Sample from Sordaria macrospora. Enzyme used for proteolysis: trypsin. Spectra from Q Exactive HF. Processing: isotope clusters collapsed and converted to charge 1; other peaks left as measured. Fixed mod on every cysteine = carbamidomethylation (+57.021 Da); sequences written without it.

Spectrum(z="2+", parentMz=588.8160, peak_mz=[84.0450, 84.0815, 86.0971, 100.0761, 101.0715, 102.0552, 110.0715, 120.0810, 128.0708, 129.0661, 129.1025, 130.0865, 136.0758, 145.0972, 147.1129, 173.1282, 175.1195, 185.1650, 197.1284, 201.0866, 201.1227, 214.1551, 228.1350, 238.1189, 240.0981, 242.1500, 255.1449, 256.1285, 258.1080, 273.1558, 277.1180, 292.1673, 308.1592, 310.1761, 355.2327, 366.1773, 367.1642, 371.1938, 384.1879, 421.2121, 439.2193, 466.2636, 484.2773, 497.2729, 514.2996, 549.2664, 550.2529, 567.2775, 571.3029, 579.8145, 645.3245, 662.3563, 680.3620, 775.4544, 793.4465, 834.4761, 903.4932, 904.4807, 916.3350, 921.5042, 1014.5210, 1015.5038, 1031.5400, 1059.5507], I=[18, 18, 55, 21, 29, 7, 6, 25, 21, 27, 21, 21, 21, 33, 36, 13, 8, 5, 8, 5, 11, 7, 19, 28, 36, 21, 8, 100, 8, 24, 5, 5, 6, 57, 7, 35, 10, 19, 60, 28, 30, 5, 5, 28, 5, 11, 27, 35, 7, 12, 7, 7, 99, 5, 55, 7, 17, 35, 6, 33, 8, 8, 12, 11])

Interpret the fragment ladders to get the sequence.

Precursor m/z 588.8160 at 2+ works out to 1175.617 Da neutral mass.

In the y series, reading runs from the C-terminus and begins at water plus a proton (19.018):
y1 147.1129: +128.0951 = K
y2 310.1761: +163.0632 = Y
y3 439.2193: +129.0432 = E
y4 567.2775: +128.0582 = Q
y5 680.3620: +113.0845 = L/I
y6 793.4465: +113.0845 = L/I
y7 921.5042: +128.0577 = Q
Delta mass, final y ion to intact peptide (MH+): 255.12 = residues left unassigned

b ladder (N-terminus first), start = proton (1.007):
b1 128.0708: +127.0635 = V with the terminal +27.99
b2 256.1285: +128.0577 = Q
b3 384.1879: +128.0594 = Q
b4 497.2729: +113.0850 = L/I

The matched peptide reads [+27.9949]-VQQILQEYK and has a calculated mass of 1175.619 Da. The mass differences alone cannot distinguish L from I.

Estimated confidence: 0.90
Ion assignments: 84.0450 is Imm-E-H2O, 84.0815 is Imm-K-NH3, 86.0971 is Imm-L/I, 100.0761 is a1, 101.0715 is Imm-Q, 102.0552 is Imm-E, 128.0708 is b1, 129.1025 is y1-H2O, 130.0865 is y1-NH3, 136.0758 is Imm-Y, 147.1129 is y1, 214.1551 is int(QI-CO), 228.1350 is a2, 238.1189 is b2-H2O, 240.0981 is int(QE-H2O), 242.1500 is int(QI), 256.1285 is b2, 258.1080 is int(QE), 292.1673 is y2-H2O, 310.1761 is y2, 355.2327 is int(QIL), 366.1773 is b3-H2O, 367.1642 is b3-NH3, 371.1938 is int(LQE), 384.1879 is b3, 421.2121 is y3-H2O, 439.2193 is y3, 484.2773 is int(ILQE), 497.2729 is b4, 549.2664 is y4-H2O, 550.2529 is y4-NH3, 567.2775 is y4, 579.8145 is precursor-H2O++, 662.3563 is y5-H2O, 680.3620 is y5, 793.4465 is y6, 903.4932 is y7-H2O, 904.4807 is y7-NH3, 921.5042 is y7